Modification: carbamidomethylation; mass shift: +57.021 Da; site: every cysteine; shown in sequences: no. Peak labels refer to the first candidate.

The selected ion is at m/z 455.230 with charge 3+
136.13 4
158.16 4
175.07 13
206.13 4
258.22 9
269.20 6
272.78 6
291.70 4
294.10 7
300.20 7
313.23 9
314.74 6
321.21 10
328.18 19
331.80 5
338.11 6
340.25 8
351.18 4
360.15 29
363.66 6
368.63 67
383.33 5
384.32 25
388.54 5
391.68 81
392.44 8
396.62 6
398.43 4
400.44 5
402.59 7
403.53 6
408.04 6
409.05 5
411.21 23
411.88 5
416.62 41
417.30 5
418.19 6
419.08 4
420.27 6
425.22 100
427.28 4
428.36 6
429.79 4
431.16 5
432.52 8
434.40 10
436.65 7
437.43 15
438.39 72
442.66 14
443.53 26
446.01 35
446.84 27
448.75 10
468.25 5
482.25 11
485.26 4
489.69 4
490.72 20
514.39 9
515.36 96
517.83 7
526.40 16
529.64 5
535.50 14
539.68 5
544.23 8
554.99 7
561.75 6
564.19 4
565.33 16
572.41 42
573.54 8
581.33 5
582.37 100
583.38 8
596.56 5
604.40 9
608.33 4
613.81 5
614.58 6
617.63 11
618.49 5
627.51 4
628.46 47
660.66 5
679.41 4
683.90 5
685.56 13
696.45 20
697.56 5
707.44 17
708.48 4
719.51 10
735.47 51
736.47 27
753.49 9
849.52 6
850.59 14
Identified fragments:
* 313.23 = y(3)
* 384.32 = y(4)
* 515.36 = y(5)
* 258.22 = y(5) 2+
* 628.46 = y(6)
* 314.74 = y(6) 2+
* 685.56 = y(7)
* 391.68 = y(8) 2+
* 448.75 = y(9) 2+
* 468.25 = b(4)
* 582.37 = b(5)
* 679.41 = b(6)
* 340.25 = b(6) 2+
* 368.63 = b(7) 2+
* 849.52 = b(8)
* 425.22 = b(8) 2+
* 490.72 = b(9) 2+
* 526.40 = b(10) 2+
* 565.33 = b(5)-NH3
* 583.38 = b(5) isotope
Suggested sequence: GR[Label:13C(6)15N(4)]EDNPGIMAASK[Label:13C(6)15N(2)]
Conf.: 99%
Calculated monoisotopic mass: 1362.6681 Da; Protein's organism: Staphylococcus aureus; Neutral mass: 1362.668 Da

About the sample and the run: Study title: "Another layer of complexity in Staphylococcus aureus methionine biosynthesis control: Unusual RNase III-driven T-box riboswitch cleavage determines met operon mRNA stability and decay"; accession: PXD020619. organism=Staphylococcus aureus subsp. aureus str. Newman. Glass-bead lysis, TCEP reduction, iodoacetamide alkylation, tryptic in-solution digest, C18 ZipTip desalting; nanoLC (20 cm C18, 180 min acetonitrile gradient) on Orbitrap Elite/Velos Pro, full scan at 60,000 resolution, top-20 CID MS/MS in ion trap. Enzymatic digestion was performed using trypsin. Fragmentation was carried out by CID. The fragment scans are low resolution (about ±0.5 m/z).